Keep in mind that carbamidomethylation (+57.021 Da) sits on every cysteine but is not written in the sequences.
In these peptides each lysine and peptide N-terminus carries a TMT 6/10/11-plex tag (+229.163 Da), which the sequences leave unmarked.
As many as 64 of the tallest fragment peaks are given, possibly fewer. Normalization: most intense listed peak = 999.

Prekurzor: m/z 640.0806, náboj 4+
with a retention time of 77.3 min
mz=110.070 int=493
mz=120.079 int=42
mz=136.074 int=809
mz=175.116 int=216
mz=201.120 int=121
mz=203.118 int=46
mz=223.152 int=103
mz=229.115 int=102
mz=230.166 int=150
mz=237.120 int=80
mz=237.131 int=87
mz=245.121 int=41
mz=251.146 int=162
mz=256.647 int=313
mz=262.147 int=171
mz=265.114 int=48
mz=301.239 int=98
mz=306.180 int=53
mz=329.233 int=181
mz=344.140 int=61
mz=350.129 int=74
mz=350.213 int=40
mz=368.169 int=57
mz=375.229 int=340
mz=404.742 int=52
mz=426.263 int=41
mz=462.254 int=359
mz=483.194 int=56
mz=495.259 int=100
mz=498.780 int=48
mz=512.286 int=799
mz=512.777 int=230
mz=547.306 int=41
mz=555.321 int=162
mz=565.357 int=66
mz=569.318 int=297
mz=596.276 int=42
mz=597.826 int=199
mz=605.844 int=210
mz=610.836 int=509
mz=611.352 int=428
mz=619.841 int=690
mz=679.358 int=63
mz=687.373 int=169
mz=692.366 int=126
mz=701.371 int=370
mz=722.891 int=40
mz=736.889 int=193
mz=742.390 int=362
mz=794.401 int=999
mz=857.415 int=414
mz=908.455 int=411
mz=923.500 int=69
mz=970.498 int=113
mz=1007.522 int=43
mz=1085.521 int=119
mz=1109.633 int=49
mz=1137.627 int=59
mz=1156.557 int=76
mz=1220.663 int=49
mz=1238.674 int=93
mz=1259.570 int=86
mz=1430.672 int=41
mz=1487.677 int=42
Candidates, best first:
* VPRPEDTLTYADLDMVHLSR (confident)
PTMs: only the fixed ones | Molecular formula: C109[13C]4H182N29[15N]O35S | Calculated monoisotopic mass: 2556.3209 Da | Share of listed intensity explained: 90% | Measured neutral mass: 2556.293 Da | Residues whose order the peaks leave open: P2-E5
Marked peaks: 110.07 = H immonium, 136.07 = Y immonium, 175.12 = y1+, 201.12 = int. LS, 223.15 = int. HL-CO, 229.12 = int. DL, 230.17 = tag ion, 237.12 = int. TY-CO, 237.13 = int. VH, 245.12 = y2-NH3+, 251.15 = int. HL, 256.65 = y4++, 262.15 = y2+, 265.11 = int. TY, 301.24 = a1+, 306.18 = y5++, 329.23 = b1+, 344.14 = int. DLD, 350.13 = int. YAD, 350.21 = int. VHL, 368.17 = int. MVH, 375.23 = y3+, 404.74 = b5++, 462.25 = b6++, 483.19 = int. DMVH, 495.26 = y4-NH3+, 512.29 = y4+, 512.78 = b7++, 565.36 = b3-NH3+, 569.32 = b8++, 610.84 = b9-H2O++, 611.35 = y5+, 619.84 = b9++, 692.37 = b10-H2O++, 701.37 = b10++, 736.89 = b11++, 742.39 = y6+, 794.40 = b12++, 857.42 = y7+, 908.46 = b14++, 923.50 = b6+, 970.50 = y8+, 1007.52 = b7-NH3+, 1085.52 = y9+, 1109.63 = a8+, 1137.63 = b8+, 1156.56 = y10+, 1220.66 = b9-H2O+, 1238.67 = b9+

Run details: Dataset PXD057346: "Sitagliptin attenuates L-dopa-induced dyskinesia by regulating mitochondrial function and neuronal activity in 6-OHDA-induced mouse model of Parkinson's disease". Derived from Mus musculus. Sample conditions: run type: fraction series; material: striatum; mixed conditions: vehicle + L-dopa and sitagliptin + L-dopa; fraction: fraction 11. Proteins were proteolysed with trypsin. Run on Orbitrap Exploris 240, fragmented with HCD.